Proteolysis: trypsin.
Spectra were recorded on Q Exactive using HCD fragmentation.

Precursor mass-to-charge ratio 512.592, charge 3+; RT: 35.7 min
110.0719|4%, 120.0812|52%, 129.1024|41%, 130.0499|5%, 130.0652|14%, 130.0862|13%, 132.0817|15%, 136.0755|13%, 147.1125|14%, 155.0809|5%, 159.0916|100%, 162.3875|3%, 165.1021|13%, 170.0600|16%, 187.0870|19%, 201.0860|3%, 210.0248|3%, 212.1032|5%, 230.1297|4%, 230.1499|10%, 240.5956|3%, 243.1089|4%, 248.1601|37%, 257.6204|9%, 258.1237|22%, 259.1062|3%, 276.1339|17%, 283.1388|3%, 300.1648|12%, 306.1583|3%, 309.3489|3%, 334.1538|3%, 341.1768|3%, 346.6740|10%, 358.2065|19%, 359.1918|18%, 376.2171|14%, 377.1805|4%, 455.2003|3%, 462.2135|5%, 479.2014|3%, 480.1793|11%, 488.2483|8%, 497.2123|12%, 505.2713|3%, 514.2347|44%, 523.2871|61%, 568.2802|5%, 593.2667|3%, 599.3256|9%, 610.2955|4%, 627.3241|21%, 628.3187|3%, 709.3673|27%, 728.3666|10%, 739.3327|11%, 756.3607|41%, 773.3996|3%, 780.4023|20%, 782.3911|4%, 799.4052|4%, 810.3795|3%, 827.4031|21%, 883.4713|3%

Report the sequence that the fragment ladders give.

At charge 3+, a precursor m/z of 512.592 gives a neutral mass of 1534.754 Da.

The y ladder begins at 19.018 (water plus a proton) and is read from the C-terminus:
y1 147.1125: +128.0947 = K
y2 248.1601: +101.0476 = T
y3 376.2171: +128.0570 = Q
y4 523.2871: +147.0700 = F
y5 709.3673: +186.0802 = W
y6 780.4023: +71.0350 = A
Remainder from the last y ion to MH+: 755.36 = a gap (residues unknown)

The b-ion series, read from the N-terminus, with a start of 1.007 (one proton):
b2 243.1089: +242.1016 = a gap, perhaps N + Q
b4 514.2347: +271.1258 = a gap, perhaps D + R
b5 627.3241: +113.0894 = L/I
b6 756.3607: +129.0366 = E
b7 827.4031: +71.0424 = A

Sequence with mass gaps: [gap 242.1016][gap 271.1258]LEAWFQTK. L is written for L/I.

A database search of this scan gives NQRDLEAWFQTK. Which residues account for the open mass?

- NQ: calculated 242.102, observed 242.1016
- RD: calculated 271.128, observed 271.1258
Whole peptide: calculated 1534.753 Da, measured 1534.754.

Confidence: 0.99
Fragment ions: F immonium = 120.0812 | y(1)-H2O+ = 129.1024 | y(1)-NH3+ = 130.0862 | y(1)+ = 147.1125 | W immonium = 159.0916 | EA internal = 201.0860 | AW-CO internal = 230.1297 | y(2)-H2O+ = 230.1499 | b(2)+ = 243.1089 | y(2)+ = 248.1601 | b(4)++ = 257.6204 | AW internal = 258.1237 | FQ internal = 276.1339 | WF-CO internal = 306.1583 | WF internal = 334.1538 | y(5)-NH3++ = 346.6740 | y(3)-H2O+ = 358.2065 | y(3)-NH3+ = 359.1918 | y(3)+ = 376.2171 | FQT internal = 377.1805 | WFQ internal = 462.2135 | b(4)-NH3+ = 497.2123 | y(4)-H2O+ = 505.2713 | b(4)+ = 514.2347 | y(4)+ = 523.2871 | a(5)+ = 599.3256 | b(5)-NH3+ = 610.2955 | b(5)+ = 627.3241 | y(5)+ = 709.3673 | a(6)+ = 728.3666 | b(6)-NH3+ = 739.3327 | b(6)+ = 756.3607 | y(6)+ = 780.4023 | a(7)+ = 799.4052 | b(7)-NH3+ = 810.3795 | b(7)+ = 827.4031